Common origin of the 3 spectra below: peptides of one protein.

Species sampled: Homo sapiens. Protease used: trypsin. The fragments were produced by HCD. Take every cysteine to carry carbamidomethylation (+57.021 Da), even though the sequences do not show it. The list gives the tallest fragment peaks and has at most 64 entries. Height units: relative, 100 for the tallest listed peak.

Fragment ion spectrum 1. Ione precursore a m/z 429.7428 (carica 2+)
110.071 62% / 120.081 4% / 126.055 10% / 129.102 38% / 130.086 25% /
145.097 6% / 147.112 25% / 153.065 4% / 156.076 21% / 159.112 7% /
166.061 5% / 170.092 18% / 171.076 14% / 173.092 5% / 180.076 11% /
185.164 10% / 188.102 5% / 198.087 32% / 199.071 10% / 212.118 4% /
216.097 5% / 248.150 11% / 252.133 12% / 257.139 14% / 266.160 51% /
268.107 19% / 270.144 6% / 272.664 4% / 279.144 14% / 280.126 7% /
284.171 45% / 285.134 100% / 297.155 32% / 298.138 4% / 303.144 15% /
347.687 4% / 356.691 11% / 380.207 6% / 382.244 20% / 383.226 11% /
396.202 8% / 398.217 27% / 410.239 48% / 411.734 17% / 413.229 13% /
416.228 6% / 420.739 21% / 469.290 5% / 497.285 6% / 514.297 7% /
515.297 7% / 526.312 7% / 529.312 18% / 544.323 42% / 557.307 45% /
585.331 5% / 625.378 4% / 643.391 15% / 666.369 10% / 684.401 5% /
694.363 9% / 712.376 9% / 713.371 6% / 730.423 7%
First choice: QSVIFHK (near certain)
Peak assignments: 110.071: imm H, 120.081: imm F, 129.102: y1-H2O, 130.086: y1-NH3, 147.112: y1, 188.102: a2, 198.087: b2-H2O, 199.071: b2-NH3, 216.097: b2, 257.139: internal FH-CO, 266.160: y2-H2O, 272.664: y4++, 284.171: y2, 285.134: internal FH, 297.155: b3-H2O, 298.138: b3-NH3, 347.687: b6-H2O++, 356.691: b6++, 398.217: internal IFH, 410.239: b4-H2O, 413.229: y3-H2O, 420.739: parent-H2O++, 497.285: internal VIFH, 526.312: y4-H2O, 544.323: y4, 557.307: b5-H2O, 643.391: y5, 694.363: b6-H2O, 712.376: b6, 730.423: y6

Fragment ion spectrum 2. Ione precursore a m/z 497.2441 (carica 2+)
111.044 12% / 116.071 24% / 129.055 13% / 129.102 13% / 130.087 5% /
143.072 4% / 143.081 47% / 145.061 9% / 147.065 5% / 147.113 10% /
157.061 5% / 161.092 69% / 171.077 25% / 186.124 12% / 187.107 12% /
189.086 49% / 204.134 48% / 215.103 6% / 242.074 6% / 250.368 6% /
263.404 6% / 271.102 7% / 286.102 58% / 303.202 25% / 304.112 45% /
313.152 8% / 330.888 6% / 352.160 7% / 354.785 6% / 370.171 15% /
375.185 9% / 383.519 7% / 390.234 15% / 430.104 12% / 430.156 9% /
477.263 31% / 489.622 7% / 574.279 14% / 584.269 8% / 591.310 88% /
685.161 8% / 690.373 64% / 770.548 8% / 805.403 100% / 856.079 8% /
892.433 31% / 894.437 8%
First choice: TSDVNSSVGK (near certain)
Peak assignments: 129.102: y1-H2O, 130.087: y1-NH3, 147.113: y1, 161.092: a2, 171.077: b2-H2O, 186.124: y2-H2O, 187.107: y2-NH3, 189.086: b2, 204.134: y2, 215.103: internal DV, 286.102: b3-H2O, 303.202: y3, 304.112: b3, 390.234: y4, 477.263: y5, 574.279: y6-NH3, 591.310: y6, 690.373: y7, 805.403: y8, 892.433: y9

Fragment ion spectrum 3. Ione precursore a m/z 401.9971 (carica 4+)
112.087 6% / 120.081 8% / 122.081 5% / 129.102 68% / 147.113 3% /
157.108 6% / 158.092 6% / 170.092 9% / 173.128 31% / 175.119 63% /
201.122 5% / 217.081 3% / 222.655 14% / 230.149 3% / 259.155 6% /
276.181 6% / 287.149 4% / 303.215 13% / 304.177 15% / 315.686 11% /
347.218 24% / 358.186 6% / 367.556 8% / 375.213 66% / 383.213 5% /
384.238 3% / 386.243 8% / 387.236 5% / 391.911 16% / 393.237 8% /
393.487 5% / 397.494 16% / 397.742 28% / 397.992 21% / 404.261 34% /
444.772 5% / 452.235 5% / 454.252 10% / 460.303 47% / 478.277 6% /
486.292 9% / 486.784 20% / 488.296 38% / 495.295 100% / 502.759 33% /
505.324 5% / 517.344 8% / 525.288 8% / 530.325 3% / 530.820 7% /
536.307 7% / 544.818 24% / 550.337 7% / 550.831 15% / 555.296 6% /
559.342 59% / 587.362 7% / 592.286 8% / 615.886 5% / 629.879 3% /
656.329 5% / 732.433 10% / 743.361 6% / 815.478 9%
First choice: RFALKTRSQITKR (near certain)
Peak assignments: 112.087: imm R-NH3, 120.081: imm F, 157.108: y1-H2O, 158.092: y1-NH3, 175.119: y1, 230.149: internal KT, 276.181: a2, 287.149: b2-NH3, 303.215: y2, 304.177: b2, 347.218: a3, 358.186: b3-NH3, 375.213: b3, 387.236: y3-NH3, 397.494: parent-H2O++++, 397.742: parent-NH3++++, 397.992: parent-NH3++++ isotope, 404.261: y3, 444.772: y7++, 460.303: a4, 486.292: y8-H2O++, 486.784: y8-NH3++, 488.296: b4, 495.295: y8++, 517.344: y4, 536.307: b9-NH3++, 544.818: b9++, 550.337: y9-H2O++, 550.831: y9-NH3++, 559.342: y9++, 615.886: y10++, 732.433: y6

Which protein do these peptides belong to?
Muscarinic acetylcholine receptor M3 (CHRM3, P20309).

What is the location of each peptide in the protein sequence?
TSDVNSSVGK (440-449), RFALKTRSQITKR (466-478), QSVIFHK (577-583).

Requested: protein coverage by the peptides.
5% of the protein: 30 of 590 residues.